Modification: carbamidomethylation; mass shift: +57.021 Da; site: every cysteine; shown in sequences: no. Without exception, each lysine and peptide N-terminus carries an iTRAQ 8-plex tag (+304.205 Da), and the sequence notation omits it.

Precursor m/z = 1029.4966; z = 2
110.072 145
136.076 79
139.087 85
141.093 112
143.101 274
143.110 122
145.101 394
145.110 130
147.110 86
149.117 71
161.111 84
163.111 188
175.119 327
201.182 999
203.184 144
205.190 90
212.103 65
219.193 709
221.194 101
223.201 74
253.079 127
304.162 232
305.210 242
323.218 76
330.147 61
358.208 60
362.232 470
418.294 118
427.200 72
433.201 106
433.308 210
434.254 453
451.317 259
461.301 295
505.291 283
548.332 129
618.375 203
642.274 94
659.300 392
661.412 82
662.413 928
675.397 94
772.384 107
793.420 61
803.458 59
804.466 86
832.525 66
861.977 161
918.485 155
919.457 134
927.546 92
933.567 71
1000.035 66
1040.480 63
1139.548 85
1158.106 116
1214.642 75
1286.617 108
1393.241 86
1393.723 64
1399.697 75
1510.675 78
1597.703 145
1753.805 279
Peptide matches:
- GVSGGMCSVFLPEEER [99%]
Molecular formula: C80[13C]7H140N23[15N]O29S2
Monoisotopic mass: 2056.9865 Da
Intensity explained: 29%
Bond coverage: 11 of 15
Protein: Transcription elongation factor SPT5 (C7M84_000879, A0A423TV89)
Residues: 950-965
Measured neutral mass: 2056.979 Da
Residues whose order the peaks leave open: G4-M6, C7-S8, P12-E13
Fragment matches:
175.12	y1
304.16	y2
305.21	tag ion
362.23	b1
433.20	y3
433.31	a2
461.30	b2
548.33	b3
642.27	y5-NH3
659.30	y5
772.38	y6
793.42	b6
919.46	y7
1040.48	b8
1139.55	b9
1286.62	b10
1399.70	b11
1510.68	y13
1597.70	y14

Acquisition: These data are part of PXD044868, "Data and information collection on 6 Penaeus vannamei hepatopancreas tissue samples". Sampled organism(s): Penaeus vannamei. The peptides result from digestion with trypsin. The data come from Q Exactive HF.